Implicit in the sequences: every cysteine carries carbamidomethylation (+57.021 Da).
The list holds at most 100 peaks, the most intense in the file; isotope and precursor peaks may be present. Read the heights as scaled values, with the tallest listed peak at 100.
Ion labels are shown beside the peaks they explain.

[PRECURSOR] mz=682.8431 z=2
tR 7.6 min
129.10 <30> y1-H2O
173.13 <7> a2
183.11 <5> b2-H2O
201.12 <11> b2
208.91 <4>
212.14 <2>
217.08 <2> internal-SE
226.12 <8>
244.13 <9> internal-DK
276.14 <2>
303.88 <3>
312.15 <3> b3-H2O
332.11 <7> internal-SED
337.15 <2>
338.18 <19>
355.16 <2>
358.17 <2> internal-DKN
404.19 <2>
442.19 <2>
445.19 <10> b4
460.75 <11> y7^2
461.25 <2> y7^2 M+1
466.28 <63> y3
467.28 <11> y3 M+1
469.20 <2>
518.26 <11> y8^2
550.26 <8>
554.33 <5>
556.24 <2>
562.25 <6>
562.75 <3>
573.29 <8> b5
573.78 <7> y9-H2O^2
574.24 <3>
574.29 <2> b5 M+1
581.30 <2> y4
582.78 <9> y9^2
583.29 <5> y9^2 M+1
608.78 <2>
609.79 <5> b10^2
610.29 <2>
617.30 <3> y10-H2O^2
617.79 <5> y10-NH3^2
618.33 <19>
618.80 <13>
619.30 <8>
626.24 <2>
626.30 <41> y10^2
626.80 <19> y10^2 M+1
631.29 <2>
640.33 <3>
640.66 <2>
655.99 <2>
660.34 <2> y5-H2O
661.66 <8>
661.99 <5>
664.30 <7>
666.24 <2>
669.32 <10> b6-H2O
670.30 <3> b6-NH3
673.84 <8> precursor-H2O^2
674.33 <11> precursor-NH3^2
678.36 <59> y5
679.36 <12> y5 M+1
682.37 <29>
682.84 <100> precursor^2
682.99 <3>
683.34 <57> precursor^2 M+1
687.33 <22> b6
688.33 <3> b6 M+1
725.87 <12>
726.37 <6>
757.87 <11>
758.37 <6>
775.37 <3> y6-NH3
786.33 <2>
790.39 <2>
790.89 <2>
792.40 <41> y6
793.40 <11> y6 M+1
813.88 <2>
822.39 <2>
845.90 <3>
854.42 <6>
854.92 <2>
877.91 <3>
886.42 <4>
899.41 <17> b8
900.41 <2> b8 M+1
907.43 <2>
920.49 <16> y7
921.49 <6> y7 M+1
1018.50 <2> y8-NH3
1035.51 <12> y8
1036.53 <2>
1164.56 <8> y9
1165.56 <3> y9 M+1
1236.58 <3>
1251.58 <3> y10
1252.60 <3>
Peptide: ISEDKNPDYRK
Certainty: 0.99
Elemental formula: C58H93N17O21; Intensity explained: 73%; Bond coverage: 9 of 10; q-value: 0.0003; From protein: Junction plakoglobin (JUP, P14923); Species: Homo sapiens; Measured neutral mass: 1363.672 Da; Residues whose order the peaks leave open: Y9-R10

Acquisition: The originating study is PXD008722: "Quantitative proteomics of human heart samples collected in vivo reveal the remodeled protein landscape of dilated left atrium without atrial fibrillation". Organism: Homo sapiens. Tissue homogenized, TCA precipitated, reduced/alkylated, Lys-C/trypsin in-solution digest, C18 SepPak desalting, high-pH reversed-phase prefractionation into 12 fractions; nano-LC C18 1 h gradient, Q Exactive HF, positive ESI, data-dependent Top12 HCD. Recorded for this sample: material: right atrium biopsy; clinical group: mitral valve regurgitation; fraction: 8. enzyme=trypsin. Spectra were acquired by HCD fragmentation.